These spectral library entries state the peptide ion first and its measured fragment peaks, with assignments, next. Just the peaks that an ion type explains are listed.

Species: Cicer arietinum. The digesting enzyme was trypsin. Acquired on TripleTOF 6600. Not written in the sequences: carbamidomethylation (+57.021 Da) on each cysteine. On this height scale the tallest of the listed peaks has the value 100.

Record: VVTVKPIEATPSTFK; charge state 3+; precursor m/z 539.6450
129.102 58 y1-H2O+
147.113 4 y1+
171.150 89 a2+
173.128 10 VT-CO internal
199.145 35 b2+
201.122 8 VT internal
228.172 8 VK internal
282.181 4 b3-H2O+
294.180 7 y2+
300.190 7 b3+
329.218 7 TVK internal
395.230 7 y3+
411.224 4 PIEA internal
468.280 4 KPIE internal
482.263 5 y4+
512.268 4 PIEAT internal
579.313 60 y5+
680.360 16 y6+
751.400 18 y7+
862.427 5 y8-H2O+
866.529 4 b8+
880.445 21 y8+
937.566 7 b9+
993.524 6 y9+
1072.560 6 y10-H2O+
1090.580 100 y10+
1200.654 8 y11-H2O+
1218.671 36 y11+
1400.778 4 y13-H2O+
1418.786 54 y13+
1517.854 14 y14+
P(correct): 99%